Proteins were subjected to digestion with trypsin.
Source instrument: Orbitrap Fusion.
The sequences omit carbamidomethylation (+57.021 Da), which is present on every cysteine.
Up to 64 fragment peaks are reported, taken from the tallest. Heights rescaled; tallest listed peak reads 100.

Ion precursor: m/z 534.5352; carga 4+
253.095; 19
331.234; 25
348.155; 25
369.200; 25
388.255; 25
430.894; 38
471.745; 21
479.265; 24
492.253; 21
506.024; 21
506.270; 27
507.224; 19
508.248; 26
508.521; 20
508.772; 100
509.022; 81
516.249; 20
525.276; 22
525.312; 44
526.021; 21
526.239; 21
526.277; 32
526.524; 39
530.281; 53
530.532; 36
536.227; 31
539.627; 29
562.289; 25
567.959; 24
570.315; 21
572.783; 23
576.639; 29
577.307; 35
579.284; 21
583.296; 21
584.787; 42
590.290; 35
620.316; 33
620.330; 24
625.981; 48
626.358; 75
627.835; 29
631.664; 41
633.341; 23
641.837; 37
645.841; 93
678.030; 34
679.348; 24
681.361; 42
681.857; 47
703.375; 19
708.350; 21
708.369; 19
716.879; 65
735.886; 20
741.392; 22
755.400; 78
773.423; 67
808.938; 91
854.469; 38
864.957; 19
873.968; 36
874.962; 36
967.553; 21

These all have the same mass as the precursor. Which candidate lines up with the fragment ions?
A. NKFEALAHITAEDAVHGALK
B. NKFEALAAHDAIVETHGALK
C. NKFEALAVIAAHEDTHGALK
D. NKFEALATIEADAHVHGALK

B, i.e. NKFEALAAHDAIVETHGALK. Matches (b and y ions) = 13 for A, 21 for B, 16 for C and 13 for D.

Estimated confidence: 99%
What each peak is:
331.234: y3
388.255: y4
525.312: y5
626.358: y6
755.400: y7
854.469: y8
967.553: y9
577.307: y11++
645.841: y12++
430.894: y12+++
681.361: y13++
716.879: y14++
773.423: y15++
808.938: y16++
539.627: y16+++
631.664: y18+++
506.024: y19++++
590.290: b5
703.375: b6
584.787: b11++
583.296: b16+++
625.981: b18+++
369.200: y7-H2O++
708.369: y14-NH3++
681.857: b13-H2O++
530.281: precursor-NH3++++
348.155: internal-FEA
530.532: precursor-NH3++++ iso1